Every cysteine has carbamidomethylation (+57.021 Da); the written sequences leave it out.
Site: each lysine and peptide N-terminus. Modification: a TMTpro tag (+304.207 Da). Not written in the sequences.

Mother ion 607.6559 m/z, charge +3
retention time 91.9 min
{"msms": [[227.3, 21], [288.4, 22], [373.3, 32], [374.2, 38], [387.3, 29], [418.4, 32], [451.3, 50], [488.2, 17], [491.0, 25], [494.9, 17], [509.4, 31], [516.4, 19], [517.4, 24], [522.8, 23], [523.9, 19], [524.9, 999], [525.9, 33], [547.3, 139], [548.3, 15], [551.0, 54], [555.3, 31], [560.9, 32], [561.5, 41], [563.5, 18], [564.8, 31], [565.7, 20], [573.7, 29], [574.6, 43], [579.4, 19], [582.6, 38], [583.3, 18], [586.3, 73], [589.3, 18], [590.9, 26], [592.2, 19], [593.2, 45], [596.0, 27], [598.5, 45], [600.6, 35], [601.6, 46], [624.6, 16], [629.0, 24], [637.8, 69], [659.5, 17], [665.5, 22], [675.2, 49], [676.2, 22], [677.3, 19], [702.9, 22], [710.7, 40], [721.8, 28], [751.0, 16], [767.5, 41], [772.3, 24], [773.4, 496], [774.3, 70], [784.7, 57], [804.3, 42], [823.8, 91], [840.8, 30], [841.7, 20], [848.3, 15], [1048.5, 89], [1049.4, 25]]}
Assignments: 288.4 is y2+; 675.2 is y5+; 804.3 is y6+; 1048.5 is y8+; 524.9 is y8++; 637.8 is y10++; 418.4 is b1+; 547.3 is b2+; 773.4 is b4+; 509.4 is b6++; 767.5 is b10++; 823.8 is b11++; 548.3 is b2+ isotope; 676.2 is y5+ isotope; 774.3 is b4+ isotope; 1049.4 is y8+ isotope
Top hit: IEPEPFENCLLR (99%)
Error: -0.2 ppm
Matched intensity: 61%
Cleavages seen: 7 of 11
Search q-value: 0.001
Source protein: Glutathione synthetase (GSS, P48637)
Species: Homo sapiens

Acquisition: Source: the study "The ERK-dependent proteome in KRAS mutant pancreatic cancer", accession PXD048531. The sample derives from Homo sapiens. Sample conditions: material: cultured cells; health: pancreatic ductal adenocarcinoma (KRAS mutant); extract: total peptides (global proteome); multiplexed conditions: SCH772984 1 uM vs vehicle (DMSO), 1 h and 24 h; fraction: 15. Digestion protease: trypsin. Data were collected with CID fragmentation on Orbitrap Fusion Lumos. Fragment masses are of low resolution, good to about 0.5 m/z.